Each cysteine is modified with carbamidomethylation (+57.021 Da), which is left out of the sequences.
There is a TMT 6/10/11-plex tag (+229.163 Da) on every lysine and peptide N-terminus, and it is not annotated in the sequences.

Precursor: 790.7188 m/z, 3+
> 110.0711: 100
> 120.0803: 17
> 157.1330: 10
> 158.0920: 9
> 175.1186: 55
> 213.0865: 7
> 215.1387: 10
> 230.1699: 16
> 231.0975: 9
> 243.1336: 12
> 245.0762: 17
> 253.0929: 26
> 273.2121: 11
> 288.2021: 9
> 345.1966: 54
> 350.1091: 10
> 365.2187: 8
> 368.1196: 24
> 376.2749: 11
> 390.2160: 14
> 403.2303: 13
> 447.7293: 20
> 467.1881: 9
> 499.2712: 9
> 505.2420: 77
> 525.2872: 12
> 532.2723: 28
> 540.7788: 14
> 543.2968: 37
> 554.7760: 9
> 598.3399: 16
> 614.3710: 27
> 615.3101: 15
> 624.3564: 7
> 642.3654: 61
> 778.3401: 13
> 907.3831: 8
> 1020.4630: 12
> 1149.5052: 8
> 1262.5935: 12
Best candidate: DPTVHDDVLELEMDELN(deam)R - near certain
Modified residues: deamidation on N17
Share of listed intensity explained: 83%
Species: Homo sapiens
Neutral mass: 2369.135 Da
Order not fixed by the main ion series: P2-T3, M13-D14, L16-N17
Peak identities: 110.07 (imm H), 158.09 (y1-NH3), 175.12 (y1), 215.14 (internal-LE-CO), 230.17 (tag ion), 243.13 (internal-LE), 245.08 (internal-DE), 253.09 (internal-HD), 345.20 (b1), 368.12 (internal-HDD), 390.22 (b5++), 403.23 (y3), 447.73 (b6++), 467.19 (internal-VHDD), 505.24 (b7++), 525.29 (b3-H2O), 532.27 (y4), 543.30 (b3), 554.78 (b8++), 614.37 (a4), 624.36 (b4-H2O), 642.37 (b4), 778.34 (y6), 907.38 (y7), 1020.46 (y8), 1149.51 (y9), 1262.59 (y10)

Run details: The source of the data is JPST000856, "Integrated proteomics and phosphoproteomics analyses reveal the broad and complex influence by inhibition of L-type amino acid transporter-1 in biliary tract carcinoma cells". Sample source (organism): Homo sapiens. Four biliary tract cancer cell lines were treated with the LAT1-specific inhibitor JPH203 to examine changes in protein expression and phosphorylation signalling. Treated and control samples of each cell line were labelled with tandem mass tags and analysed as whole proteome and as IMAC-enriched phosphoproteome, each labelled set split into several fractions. The sample: strain: HuCCT1; material: biliary tract cancer cells; extract: whole proteome. Digestion protease: trypsin. The instrument in this experiment was Q Exactive.